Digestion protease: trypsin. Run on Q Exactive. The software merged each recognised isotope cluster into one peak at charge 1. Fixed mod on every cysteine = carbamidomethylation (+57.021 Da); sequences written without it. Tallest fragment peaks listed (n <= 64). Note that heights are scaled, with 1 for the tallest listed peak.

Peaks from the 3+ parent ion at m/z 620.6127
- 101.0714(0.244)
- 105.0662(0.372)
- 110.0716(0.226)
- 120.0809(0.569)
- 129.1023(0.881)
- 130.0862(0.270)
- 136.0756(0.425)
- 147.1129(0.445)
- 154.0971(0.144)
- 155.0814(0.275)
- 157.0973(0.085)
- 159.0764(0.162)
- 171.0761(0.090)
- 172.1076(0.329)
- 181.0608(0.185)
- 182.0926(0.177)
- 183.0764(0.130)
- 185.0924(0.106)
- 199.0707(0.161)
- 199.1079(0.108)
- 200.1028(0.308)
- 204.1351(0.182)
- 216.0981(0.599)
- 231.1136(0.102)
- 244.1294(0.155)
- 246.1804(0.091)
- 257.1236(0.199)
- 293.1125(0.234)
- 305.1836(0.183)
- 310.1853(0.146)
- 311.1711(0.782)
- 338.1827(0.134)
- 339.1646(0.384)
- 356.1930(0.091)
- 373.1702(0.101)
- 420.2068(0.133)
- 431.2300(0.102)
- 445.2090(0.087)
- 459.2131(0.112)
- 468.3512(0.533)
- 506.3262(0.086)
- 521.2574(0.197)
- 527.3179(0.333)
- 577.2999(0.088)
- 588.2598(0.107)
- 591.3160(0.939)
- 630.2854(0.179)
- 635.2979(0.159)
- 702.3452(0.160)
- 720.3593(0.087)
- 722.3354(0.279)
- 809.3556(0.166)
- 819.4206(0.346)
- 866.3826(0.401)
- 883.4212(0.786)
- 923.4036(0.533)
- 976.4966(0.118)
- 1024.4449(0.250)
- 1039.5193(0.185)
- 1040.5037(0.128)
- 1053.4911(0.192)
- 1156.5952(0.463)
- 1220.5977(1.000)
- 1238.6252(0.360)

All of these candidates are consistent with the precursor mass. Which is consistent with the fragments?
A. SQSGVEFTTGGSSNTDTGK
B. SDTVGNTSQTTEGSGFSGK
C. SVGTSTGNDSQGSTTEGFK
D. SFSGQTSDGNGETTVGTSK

A
The b and y ions that match come to 14 for A, 2 for B, 2 for C and 1 for D.

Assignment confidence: confident
Ion assignments: {"147.11": "y1", "204.14": "y2", "305.18": "y3", "420.21": "y4", "521.26": "y5", "635.30": "y6", "722.34": "y7", "809.36": "y8", "866.38": "y9", "923.40": "y10", "1024.44": "y11", "216.10": "b2", "459.21": "b5", "588.26": "b6", "129.10": "y1-H2O", "130.09": "y1-NH3", "199.07": "b2-NH3", "244.13": "int(SGV)", "373.17": "int(SGVE)", "101.07": "immonium Q", "120.08": "immonium F"}